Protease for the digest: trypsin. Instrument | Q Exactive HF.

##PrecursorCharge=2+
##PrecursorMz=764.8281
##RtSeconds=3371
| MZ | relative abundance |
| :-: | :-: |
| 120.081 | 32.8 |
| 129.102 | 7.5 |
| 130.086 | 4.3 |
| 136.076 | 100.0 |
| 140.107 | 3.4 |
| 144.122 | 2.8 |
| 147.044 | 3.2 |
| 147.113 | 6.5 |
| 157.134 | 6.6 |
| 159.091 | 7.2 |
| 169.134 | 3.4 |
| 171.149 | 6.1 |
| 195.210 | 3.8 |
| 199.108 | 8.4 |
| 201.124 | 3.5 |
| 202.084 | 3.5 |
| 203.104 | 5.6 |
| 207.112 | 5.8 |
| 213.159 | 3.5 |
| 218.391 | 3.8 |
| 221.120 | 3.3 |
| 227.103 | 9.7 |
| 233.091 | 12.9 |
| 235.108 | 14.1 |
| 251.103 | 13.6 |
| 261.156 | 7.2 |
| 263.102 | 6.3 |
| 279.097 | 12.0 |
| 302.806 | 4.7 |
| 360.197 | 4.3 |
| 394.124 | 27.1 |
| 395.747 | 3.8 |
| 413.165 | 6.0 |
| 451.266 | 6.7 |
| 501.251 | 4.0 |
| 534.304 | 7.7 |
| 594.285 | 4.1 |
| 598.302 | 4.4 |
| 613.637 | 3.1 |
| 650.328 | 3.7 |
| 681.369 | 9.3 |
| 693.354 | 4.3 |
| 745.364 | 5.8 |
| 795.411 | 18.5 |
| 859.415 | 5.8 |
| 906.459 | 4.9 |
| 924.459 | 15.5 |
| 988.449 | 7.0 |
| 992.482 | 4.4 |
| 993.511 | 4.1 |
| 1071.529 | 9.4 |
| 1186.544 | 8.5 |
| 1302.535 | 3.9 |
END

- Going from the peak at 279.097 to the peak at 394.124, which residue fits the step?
  Gap: 115.027 | Match: aspartate (D) | Residue mass: 115.027

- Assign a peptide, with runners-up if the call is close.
  YDDFENFM[+15.9949]RLY
Chance of being right: 0.90

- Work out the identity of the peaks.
  120.081: imm. F, 136.076: imm. Y, 235.108: internal DF-CO, 251.103: a2, 263.102: internal DF, 279.097: b2, 394.124: b3, 451.266: y3, 534.304: y4-CH4SO, 598.302: y4, 681.369: y5-CH4SO, 745.364: y5, 795.411: y6-CH4SO, 859.415: y6, 924.459: y7-CH4SO, 988.449: y7, 1071.529: y8-CH4SO, 1186.544: y9-CH4SO

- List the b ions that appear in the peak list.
  b2 and b3.

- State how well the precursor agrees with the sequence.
  Against the calculated m/z of 764.8243, the error is +5.0 ppm.

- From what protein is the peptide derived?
  Tripeptidyl-peptidase sed3 (sed3, Q70GH4, Aspergillus fumigatus), residues 246 to 256.